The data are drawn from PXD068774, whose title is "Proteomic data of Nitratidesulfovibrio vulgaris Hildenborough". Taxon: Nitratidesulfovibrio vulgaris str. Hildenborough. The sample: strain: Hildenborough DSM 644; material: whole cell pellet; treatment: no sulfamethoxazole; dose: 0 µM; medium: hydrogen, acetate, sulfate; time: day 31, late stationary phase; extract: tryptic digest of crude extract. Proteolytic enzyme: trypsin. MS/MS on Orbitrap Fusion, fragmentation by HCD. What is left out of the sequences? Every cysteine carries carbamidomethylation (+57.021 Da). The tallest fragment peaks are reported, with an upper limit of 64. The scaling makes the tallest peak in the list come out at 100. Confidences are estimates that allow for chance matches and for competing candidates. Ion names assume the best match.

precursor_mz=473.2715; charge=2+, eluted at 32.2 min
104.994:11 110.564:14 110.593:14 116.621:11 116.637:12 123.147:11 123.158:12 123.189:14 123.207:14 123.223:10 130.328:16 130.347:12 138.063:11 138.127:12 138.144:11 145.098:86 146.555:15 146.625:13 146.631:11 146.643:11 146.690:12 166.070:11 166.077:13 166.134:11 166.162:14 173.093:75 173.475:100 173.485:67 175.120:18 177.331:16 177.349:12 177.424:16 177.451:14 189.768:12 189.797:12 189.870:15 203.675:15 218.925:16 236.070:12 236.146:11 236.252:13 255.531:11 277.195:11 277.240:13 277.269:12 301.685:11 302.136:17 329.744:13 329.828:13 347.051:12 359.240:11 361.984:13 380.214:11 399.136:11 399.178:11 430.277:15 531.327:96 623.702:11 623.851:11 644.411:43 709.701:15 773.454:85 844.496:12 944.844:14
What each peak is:
ion	m/z
a2	145.10
b2	173.09
y1	175.12
b3	302.14
y3	359.24
y4	430.28
y5	531.33
y6	644.41
y7	773.45
y8	844.50
Match: TAEITAIAR 0.99
Modified residues: none; Error: -0.7 ppm; Bond coverage: 7 of 8; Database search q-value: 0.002; Protein match: Reductase, iron-sulfur binding subunit, putative (DVU_1289, Q72CJ4); Residues: 177-185; Taxon: Nitratidesulfovibrio vulgaris; Order not shown by the fragments: I7-A8